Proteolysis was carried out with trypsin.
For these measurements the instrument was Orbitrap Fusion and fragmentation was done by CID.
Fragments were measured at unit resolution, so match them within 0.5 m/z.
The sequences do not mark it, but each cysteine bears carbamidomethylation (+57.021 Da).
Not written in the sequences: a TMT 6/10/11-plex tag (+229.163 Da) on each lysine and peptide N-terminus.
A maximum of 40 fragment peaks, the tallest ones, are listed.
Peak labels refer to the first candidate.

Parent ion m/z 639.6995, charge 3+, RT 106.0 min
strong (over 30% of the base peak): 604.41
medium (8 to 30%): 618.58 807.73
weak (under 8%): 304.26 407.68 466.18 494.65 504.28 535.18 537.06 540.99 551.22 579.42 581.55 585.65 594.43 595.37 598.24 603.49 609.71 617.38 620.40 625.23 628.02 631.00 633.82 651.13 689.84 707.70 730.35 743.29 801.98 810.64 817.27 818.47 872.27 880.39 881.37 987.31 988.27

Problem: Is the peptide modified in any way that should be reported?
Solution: No, nothing to report.

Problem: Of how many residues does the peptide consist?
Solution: The peptide has 15 residues.

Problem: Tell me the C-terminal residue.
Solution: That is arginine (R).

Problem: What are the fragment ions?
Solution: 304.26 -> y2, 504.28 -> y4, 617.38 -> y5, 651.13 -> b10++, 707.70 -> b11++, 807.73 -> b13++, 872.27 -> b14++

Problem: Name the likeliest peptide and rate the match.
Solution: RIICSAGLSLLAEER 99%

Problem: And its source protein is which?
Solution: N-terminal Xaa-Pro-Lys N-methyltransferase 1 (NTMT1, Q9BV86), residues 192 to 206.